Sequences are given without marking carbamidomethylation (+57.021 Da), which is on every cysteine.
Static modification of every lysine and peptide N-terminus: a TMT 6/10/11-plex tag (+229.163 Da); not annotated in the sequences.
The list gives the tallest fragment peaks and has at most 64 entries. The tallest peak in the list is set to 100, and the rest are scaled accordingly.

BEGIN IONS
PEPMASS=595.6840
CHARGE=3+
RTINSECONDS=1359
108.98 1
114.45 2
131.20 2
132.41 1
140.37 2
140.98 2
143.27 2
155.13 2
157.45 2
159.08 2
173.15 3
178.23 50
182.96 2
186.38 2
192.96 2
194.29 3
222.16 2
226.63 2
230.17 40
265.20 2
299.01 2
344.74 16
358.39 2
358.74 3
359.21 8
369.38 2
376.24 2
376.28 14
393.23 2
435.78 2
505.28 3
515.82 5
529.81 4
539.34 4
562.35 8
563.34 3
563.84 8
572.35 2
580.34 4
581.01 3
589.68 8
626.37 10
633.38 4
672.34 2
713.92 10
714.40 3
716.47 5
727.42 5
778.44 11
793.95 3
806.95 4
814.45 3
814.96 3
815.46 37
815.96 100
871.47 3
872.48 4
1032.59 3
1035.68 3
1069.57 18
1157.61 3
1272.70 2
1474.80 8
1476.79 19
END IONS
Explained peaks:
376.28,y1 +K
539.34,y2 +Y
626.37,y3 +S
727.42,y4 +T
814.45,y5 +S
871.47,y6 +G
1069.57,y8 +PT
713.92,y9++ +K
359.21,b1 +E
716.47,b2 +K
358.74,b2++
529.81,b6++
580.34,b7++ +T
589.68,precursor-H2O+++
230.17,tag ion
Best hit: EKPTGSTSYK
Chance of being right: 99%
Competing matches: none close
Modified residues: only the fixed ones; Formula: C71[13C]12H136N15[15N]3O24; Share of listed intensity explained: 28%; Backbone bonds with an ion: 8 of 9; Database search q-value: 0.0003; Neutral mass: 1784.030 Da; Order not fixed by the main ion series: P3-T4

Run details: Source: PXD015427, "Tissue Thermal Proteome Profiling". The sample under study is from Rattus norvegicus. The protein sample was treated with trypsin for digestion. MS instrument: Q Exactive | fragmentation: HCD.